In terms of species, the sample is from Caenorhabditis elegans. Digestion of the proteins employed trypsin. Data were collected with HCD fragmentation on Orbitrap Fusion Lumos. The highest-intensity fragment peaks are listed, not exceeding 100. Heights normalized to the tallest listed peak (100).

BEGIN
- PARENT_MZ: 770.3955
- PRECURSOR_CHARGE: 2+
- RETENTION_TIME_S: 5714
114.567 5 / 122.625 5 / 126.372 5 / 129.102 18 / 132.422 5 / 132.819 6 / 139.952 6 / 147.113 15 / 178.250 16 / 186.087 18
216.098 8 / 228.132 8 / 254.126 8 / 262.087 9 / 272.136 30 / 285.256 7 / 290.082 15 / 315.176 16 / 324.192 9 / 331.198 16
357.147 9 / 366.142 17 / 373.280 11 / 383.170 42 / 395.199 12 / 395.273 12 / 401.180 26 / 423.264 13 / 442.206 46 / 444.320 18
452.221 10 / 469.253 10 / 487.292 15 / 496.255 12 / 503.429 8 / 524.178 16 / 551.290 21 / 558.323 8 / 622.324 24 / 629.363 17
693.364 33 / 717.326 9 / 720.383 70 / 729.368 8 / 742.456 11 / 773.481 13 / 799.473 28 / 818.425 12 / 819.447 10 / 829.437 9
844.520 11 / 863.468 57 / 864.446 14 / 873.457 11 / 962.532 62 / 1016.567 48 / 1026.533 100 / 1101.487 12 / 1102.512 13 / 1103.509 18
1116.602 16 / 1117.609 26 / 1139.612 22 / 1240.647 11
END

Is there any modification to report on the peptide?
Yes, record oxidation on M13.

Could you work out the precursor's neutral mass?
Using (m/z − 1.00728) × 2, the mass is 1538.776 Da.

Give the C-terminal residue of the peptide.
Lysine, written K.

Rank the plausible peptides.
1) ANNTIYGLAAGVM[Oxidation]TK (confidence 0.99)

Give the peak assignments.
129.102 [y1-H2O], 147.113 [y1], 186.087 [b2], 272.136 [a3], 331.198 [y3-CH4SO], 383.170 [b4-H2O], 395.199 [y3], 401.180 [b4], 487.292 [y5-CH4SO], 496.255 [b5-H2O], 551.290 [y5], 558.323 [y6-CH4SO], 622.324 [y6], 629.363 [y7-CH4SO], 693.364 [y7], 717.326 [b7-NH3], 799.473 [y9-CH4SO], 863.468 [y9], 962.532 [y10-CH4SO], 1026.533 [y10], 1139.612 [y11], 1240.647 [y12]